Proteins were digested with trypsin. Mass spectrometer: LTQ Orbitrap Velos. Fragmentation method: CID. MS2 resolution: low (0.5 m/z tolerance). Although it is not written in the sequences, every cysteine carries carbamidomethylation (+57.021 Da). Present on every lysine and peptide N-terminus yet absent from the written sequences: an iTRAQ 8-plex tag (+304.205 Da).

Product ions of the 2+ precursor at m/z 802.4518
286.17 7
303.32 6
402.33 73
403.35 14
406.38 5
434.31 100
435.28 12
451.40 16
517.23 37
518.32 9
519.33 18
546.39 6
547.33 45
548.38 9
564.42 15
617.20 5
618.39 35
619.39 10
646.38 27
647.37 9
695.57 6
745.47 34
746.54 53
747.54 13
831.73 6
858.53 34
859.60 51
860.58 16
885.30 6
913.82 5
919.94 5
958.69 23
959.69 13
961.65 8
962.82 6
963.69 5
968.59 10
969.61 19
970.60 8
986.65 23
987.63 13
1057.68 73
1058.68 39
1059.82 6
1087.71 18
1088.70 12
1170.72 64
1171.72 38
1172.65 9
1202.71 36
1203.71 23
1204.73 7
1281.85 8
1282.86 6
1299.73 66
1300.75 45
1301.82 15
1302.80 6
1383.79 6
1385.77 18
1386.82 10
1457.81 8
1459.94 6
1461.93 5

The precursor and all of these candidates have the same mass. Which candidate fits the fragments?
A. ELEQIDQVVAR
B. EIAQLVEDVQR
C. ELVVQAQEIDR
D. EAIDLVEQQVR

Answer: B

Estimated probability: 0.99
Fragment ions: y2-17 = 286.17, y2 = 303.32, y3 = 402.33, y3 iso1 = 403.35, a1 = 406.38, b1 = 434.31, b1 iso1 = 435.28, y4 = 517.23, y4 iso1 = 518.32, a2 = 519.33, b2 = 547.33, b2 iso1 = 548.38, b3 = 618.39, b3 iso1 = 619.39, y5 = 646.38, y5 iso1 = 647.37, y6 = 745.47, b4 = 746.54, b4 iso1 = 747.54, a5 = 831.73, y7 = 858.53, b5 = 859.60, b5 iso1 = 860.58, b6 = 958.69, b6 iso1 = 959.69, y8-18 = 968.59, y8-17 = 969.61, y8-17 iso1 = 970.60, y8 = 986.65, y8 iso1 = 987.63, y9 = 1057.68, y9 iso1 = 1058.68, b7 = 1087.71, b7 iso1 = 1088.70, y10 = 1170.72, y10 iso1 = 1171.72, b8 = 1202.71, b8 iso1 = 1203.71, b9 = 1301.82, b9 iso1 = 1302.80